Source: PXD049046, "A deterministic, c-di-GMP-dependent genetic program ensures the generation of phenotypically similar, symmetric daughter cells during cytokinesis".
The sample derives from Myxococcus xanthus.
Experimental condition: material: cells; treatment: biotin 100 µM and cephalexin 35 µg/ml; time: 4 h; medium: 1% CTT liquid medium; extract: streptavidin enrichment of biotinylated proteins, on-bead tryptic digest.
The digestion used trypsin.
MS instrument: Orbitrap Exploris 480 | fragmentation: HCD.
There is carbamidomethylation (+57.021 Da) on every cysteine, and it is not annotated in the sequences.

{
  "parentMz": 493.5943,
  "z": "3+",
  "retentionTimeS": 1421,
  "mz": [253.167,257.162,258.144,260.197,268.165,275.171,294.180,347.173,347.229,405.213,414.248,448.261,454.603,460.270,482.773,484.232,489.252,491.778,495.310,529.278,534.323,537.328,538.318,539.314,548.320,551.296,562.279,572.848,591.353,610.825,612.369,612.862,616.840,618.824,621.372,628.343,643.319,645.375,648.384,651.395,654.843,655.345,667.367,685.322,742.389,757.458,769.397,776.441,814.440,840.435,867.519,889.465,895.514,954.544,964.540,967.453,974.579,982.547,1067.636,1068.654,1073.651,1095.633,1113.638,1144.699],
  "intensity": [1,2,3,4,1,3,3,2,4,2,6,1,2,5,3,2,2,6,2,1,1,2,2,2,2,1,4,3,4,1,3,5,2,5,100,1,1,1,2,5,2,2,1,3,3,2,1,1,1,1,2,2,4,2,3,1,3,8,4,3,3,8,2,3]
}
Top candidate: ELLRPGQFDEFK [0.90]
Mods: none | Theoretical neutral mass: 1477.7565 Da | Share of listed intensity explained: 9% | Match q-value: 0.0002 | Precursor neutral mass: 1477.761 Da | Residues the ladder does not order: E1-L2, P5-Q7, F8-E10, F11-K12
Interpreted peaks: y10^2+ = 618.824, y9^2+ = 562.279, y2 = 294.180, y5 = 685.322, y3-H2O = 405.213, b6-H2O = 648.384, y8^2+ = 484.232, y8 = 967.453, b7-H2O = 776.441
Probably co-isolated: THPAVNRLPFSLK [z=3] - y2 = 260.197, y3 = 347.229, y5 = 591.353, y8 = 974.579, y9 = 1073.651